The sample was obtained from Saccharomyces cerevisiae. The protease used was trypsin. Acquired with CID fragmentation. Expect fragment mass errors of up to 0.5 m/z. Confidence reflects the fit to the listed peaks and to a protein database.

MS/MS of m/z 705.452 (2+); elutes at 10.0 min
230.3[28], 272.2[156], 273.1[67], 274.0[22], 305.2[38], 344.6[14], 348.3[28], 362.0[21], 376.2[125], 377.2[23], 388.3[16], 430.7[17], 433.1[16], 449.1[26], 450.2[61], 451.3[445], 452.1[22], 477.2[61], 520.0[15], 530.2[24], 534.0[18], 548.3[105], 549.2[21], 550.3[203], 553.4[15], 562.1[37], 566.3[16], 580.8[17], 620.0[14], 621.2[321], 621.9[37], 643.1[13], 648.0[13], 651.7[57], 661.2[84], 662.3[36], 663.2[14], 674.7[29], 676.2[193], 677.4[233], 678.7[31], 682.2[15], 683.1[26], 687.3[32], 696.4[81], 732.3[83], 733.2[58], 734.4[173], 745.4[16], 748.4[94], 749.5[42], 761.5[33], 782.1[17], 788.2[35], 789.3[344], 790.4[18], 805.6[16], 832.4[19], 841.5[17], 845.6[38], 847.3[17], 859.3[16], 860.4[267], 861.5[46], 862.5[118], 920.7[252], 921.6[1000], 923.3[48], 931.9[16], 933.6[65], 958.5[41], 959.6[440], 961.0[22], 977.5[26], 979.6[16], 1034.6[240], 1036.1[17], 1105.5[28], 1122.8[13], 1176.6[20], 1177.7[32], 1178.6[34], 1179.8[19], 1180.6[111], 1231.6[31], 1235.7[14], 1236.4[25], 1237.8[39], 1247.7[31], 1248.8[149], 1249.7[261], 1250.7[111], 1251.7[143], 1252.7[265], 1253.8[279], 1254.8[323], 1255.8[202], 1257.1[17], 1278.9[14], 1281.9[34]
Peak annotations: 451.3 y1, 550.3 y2, 621.2 y3, 734.4 y4, 862.5 y5, 933.6 y6, 1034.6 y7, 376.2 b1, 477.2 b2, 548.3 b3, 789.3 b5, 860.4 b6, 959.6 b7, 530.2 b3-H2O, 348.3 a1, 761.5 a5, 696.4 parent-H2O++, 377.2 b1 isotope, 452.1 y1 isotope, 549.2 b3 isotope, 790.4 b5 isotope, 861.5 b6 isotope
Leading candidate: [iTRAQ8plex]-ATAQIAVK[iTRAQ8plex] (prob. 0.99)
Chemical formula: C49[13C]14H112N16[15N]2O17
Calculated mass: 1408.8863 Da
Explained intensity: 37%
Bond coverage: 7 of 7
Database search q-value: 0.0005
Protein's organism: Saccharomyces cerevisiae
Order not fixed by the main ion series: none